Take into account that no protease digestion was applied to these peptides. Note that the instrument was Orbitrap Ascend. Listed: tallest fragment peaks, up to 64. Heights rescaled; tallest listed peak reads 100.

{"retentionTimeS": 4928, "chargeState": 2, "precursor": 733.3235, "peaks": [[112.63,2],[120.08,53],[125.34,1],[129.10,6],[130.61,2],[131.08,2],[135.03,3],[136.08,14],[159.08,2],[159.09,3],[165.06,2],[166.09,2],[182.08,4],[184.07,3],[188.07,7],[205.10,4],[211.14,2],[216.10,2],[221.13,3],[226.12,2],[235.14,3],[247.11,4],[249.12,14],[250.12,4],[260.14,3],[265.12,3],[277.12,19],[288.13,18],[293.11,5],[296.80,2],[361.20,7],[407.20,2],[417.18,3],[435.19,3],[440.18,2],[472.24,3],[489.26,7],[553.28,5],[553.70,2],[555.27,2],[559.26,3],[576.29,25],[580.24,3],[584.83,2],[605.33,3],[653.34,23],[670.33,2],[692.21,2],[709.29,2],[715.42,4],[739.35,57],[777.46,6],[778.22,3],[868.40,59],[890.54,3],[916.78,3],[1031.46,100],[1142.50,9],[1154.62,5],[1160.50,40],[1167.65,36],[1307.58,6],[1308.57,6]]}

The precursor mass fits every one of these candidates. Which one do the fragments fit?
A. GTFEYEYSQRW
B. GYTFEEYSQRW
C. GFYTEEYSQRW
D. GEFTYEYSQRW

GTFEYEYSQRW, labeled A. b and y ions matched: 11 for A, 6 for B, 6 for C and 8 for D.

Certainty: firm, 99%
Fragment matches: 120.08 = imm F, 131.08 = a2, 136.08 = imm Y, 159.08 = b2, 159.09 = imm W, 205.10 = y1, 216.10 = SQ internal, 221.13 = TF-CO internal, 249.12 = TF internal, 265.12 = EY-CO internal, 277.12 = FE internal, 288.13 = b3-H2O, 293.11 = EY internal, 361.20 = y2, 407.20 = a4, 417.18 = b4-H2O, 435.19 = b4, 440.18 = FEY internal, 472.24 = y3-NH3, 489.26 = y3, 559.26 = y4-NH3, 576.29 = y4, 580.24 = b5-H2O, 709.29 = b6-H2O, 739.35 = y5, 868.40 = y6, 1031.46 = y7, 1142.50 = y8-H2O, 1160.50 = y8, 1307.58 = y9